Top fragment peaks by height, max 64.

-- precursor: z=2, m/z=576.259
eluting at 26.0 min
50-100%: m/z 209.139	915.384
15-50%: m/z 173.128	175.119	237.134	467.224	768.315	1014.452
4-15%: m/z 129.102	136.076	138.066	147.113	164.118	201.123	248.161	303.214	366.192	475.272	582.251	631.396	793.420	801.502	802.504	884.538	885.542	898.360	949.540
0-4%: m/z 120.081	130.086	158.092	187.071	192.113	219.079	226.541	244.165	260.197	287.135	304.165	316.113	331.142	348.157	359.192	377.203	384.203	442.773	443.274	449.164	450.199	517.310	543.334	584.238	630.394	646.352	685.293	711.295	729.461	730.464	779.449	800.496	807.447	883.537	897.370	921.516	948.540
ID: HVFGEDYER
Estimated confidence: secure
Theoretical neutral mass: 1150.5043 Da
Matched intensity: 67%
Backbone bonds with an ion: 8 of 8
Source protein: Membrane protein insertase YidC (yidC, H9UCU1)
Location: 206-214
Species: Fervidobacterium pennivorans
Precursor neutral mass: 1150.503 Da
Stretches of unproven order: none
Annotated peaks: imm F 120.081, imm Y 136.076, y1-17 158.092, y1 175.119, int. GE 187.071, a2 209.139, b2 237.134, y2-17 287.135, y2 304.165, b3-18 366.192, b3 384.203, int. FGED 449.164, y3-17 450.199, y3 467.224, y4 582.251, b6 685.293, y5 711.295, y6 768.315, y7-18 897.370, y7-17 898.360, y7 915.384, y8 1014.452
Probably mixed in: LRHAETVKFETQLR (3+), giving y4 517.310, y5 646.352, y6 793.420, b7 807.447, y7 921.516

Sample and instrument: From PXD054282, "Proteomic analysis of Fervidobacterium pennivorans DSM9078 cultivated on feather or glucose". Sample origin: Fervidobacterium pennivorans DSM 9078. Recorded for this sample: strain: DSM 9078; genome: CP003260. Protein cleavage by trypsin. The instrument was Orbitrap Exploris 480.